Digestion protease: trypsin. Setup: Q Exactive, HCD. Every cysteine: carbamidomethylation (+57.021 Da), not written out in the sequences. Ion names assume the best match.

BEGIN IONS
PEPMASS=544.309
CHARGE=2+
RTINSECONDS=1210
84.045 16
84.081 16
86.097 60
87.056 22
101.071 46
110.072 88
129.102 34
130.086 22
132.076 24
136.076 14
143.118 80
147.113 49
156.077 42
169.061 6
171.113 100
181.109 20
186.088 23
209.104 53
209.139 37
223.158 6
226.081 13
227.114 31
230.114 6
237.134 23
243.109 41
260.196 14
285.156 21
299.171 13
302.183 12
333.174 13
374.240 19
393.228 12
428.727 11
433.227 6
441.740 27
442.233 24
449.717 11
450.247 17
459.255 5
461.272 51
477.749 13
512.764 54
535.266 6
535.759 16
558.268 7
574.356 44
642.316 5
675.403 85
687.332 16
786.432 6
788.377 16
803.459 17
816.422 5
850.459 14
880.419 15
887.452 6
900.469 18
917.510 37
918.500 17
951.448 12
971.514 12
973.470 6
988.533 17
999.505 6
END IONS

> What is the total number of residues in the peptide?
10 residues in total.

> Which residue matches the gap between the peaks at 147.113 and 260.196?
A gap of 113.083 fits leucine or isoleucine (L/I), residue mass 113.084.

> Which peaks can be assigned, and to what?
147.113 -> y_1 | 260.196 -> y_2 | 374.240 -> y_3 | 461.272 -> y_4 | 574.356 -> y_5 | 675.403 -> y_6 | 803.459 -> y_7 | 917.510 -> y_8 | 459.255 -> y_8 2+ | 988.533 -> y_9 | 171.113 -> b_2 | 285.156 -> b_3 | 129.102 -> y_1-H2O | 130.086 -> y_1-NH3 | 786.432 -> y_7-NH3 | 393.228 -> y_7-H2O 2+ | 450.247 -> y_8-H2O 2+ | 971.514 -> y_9-NH3 | 143.118 -> a_2 | 186.088 -> internal AN | 230.114 -> internal QT | 243.109 -> internal NQ | 84.045 -> imm Q-NH3 | 84.081 -> imm K-NH3 | 86.097 -> imm L/I | 87.056 -> imm N | 101.071 -> imm Q

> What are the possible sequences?
VANQTLSNLK
Reliability: 99%

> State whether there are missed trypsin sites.
None present.